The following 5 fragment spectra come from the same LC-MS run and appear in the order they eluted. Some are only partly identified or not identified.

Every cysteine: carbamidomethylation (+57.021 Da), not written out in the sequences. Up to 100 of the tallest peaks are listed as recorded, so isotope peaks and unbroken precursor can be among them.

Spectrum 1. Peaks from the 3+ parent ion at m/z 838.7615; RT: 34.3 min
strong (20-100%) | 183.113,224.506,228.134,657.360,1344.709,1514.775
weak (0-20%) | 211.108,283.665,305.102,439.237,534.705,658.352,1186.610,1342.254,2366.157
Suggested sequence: LNTGAEM[Oxidation]PAVGLGTWQSKPGQVEK
Confidence: 60%
Assigned peaks: 657.360 = y6, 1186.610 = y10, 1344.709 = y12, 1514.775 = y14, 228.134 = b2, 211.108 = b2-17, 439.237 = b5-18

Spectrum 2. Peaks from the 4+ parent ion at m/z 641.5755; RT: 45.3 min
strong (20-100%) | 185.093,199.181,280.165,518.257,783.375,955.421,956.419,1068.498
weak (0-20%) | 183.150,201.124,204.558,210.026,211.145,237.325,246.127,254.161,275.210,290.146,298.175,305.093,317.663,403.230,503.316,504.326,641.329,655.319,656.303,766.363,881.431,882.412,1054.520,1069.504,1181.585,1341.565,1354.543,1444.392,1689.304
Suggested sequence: LPSIPRPNM[Oxidation]SICILGDQHDIDR
Confidence: 90%
Precursor mass error: +1.8 ppm
Assigned peaks: 290.146 = y2, 403.230 = y3, 518.257 = y4, 655.319 = y5, 783.375 = y6, 955.421 = y8, 1068.498 = y9, 1181.585 = y10, 211.145 = b2, 298.175 = b3, 280.165 = b3-18, 183.150 = a2, 185.093 = int. PS, 201.124 = int. SI, 254.161 = int. PR, 956.419 = y8+i, 1069.504 = y9+i

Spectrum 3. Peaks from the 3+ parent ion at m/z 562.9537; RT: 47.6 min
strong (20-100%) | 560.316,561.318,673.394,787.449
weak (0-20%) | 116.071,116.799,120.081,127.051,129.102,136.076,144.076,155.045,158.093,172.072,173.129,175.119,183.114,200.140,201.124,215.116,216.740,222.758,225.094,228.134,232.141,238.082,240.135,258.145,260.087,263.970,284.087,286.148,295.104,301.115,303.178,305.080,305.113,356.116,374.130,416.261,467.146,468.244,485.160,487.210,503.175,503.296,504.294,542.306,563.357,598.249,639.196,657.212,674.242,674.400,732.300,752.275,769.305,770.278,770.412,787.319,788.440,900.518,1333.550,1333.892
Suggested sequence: GNEGGSGDIINIGSIAGR
Confidence: 99%
Precursor mass error: +3.5 ppm
Assigned peaks: 175.119 = y1, 232.141 = y2, 303.178 = y3, 416.261 = y4, 503.296 = y5, 560.316 = y6, 673.394 = y7, 787.449 = y8, 900.518 = y9, 172.072 = b2, 301.115 = b3, 674.242 = b8, 787.319 = b9, 158.093 = y1-17, 215.116 = y2-17, 286.148 = y3-17, 542.306 = y6-18, 770.412 = y8-17, 155.045 = b2-17, 284.087 = b3-17, 485.160 = b6-17, 657.212 = b8-17, 769.305 = b9-18, 144.076 = a2, 173.129 = int. SI-28, 183.114 = int. SI-18, 200.140 = int. IN-28, 201.124 = int. SI, 228.134 = int. IN, 240.135 = int. IGS-18, 258.145 = int. IGS, 260.087 = int. SGD, 504.294 = y5+i, 561.318 = y6+i, 674.400 = y7+i

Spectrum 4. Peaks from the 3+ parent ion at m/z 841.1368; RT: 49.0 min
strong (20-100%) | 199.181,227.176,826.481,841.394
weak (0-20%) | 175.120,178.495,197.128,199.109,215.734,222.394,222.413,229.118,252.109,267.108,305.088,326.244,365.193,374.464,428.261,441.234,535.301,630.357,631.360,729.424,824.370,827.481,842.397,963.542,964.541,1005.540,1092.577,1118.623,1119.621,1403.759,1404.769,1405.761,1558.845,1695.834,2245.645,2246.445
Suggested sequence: LLVEEGLNHLPTIEHPVTTPVGR
Confidence: 99%
Precursor mass error: +7.4 ppm
Assigned peaks: 175.120 = y1, 428.261 = y4, 630.357 = y6, 729.424 = y7, 826.481 = y8, 963.542 = y9, 1092.577 = y10, 1403.759 = y13, 227.176 = b2, 326.244 = b3, 1005.540 = b9, 1118.623 = b10, 1558.845 = b14, 199.181 = a2, 197.128 = int. PV, 199.109 = int. PT, 229.118 = int. VE, 252.109 = int. NH, 267.108 = int. EH, 365.193 = int. LNH, 441.234 = int. PTIE, 631.360 = y6+i, 827.481 = y8+i, 964.541 = y9+i, 1119.621 = b10+i, 1404.769 = y13+i, 1405.761 = y13+2i

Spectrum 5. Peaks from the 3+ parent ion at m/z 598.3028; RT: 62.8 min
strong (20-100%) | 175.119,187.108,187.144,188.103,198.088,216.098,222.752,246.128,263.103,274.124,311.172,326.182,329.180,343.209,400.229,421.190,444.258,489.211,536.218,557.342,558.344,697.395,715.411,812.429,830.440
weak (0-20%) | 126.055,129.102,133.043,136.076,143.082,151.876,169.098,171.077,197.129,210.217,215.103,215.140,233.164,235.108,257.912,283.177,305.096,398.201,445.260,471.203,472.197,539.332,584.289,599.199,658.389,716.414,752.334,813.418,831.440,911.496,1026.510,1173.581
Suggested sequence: NTICLFDVDGTLTPAR
Confidence: 99%
Precursor mass error: +2.2 ppm
Assigned peaks: 175.119 = y1, 343.209 = y3, 444.258 = y4, 557.342 = y5, 658.389 = y6, 715.411 = y7, 830.440 = y8, 216.098 = b2, 329.180 = b3, 489.211 = b4, 326.182 = y3-17, 539.332 = y5-18, 697.395 = y7-18, 812.429 = y8-18, 813.418 = y8-17, 911.496 = y9-18, 1173.581 = y11-18, 198.088 = b2-18, 311.172 = b3-18, 471.203 = b4-18, 584.289 = b5-18, 188.103 = a2, 169.098 = int. PA, 187.108 = int. DV-28, 187.144 = int. TI-28, 197.129 = int. TI-18, 215.103 = int. DV, 215.140 = int. TI, 235.108 = int. FD-28, 246.128 = int. IC-28, 263.103 = int. FD, 274.124 = int. IC, 421.190 = int. CLF, 536.218 = int. CLFD, 133.043 = C(cam) immonium, 445.260 = y4+i, 558.344 = y5+i, 716.414 = y7+i, 831.440 = y8+i

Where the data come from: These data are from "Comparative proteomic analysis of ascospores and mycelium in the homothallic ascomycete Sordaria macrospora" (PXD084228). This one is from Sordaria macrospora. Mycelium (liquid SWG, 4 days) or ascospores (solid SWG, 9-12 days) ground in liquid nitrogen, lysed; 12% SDS-PAGE lanes cut into 6 slices, in-gel digestion, C18 STAGE tips; nanoLC C18 on Q Exactive HF, data-dependent top-10 HCD. Sample details: genotype: wild type; medium: SWG medium. Protease: trypsin. MS instrument: Q Exactive HF | fragmentation: HCD.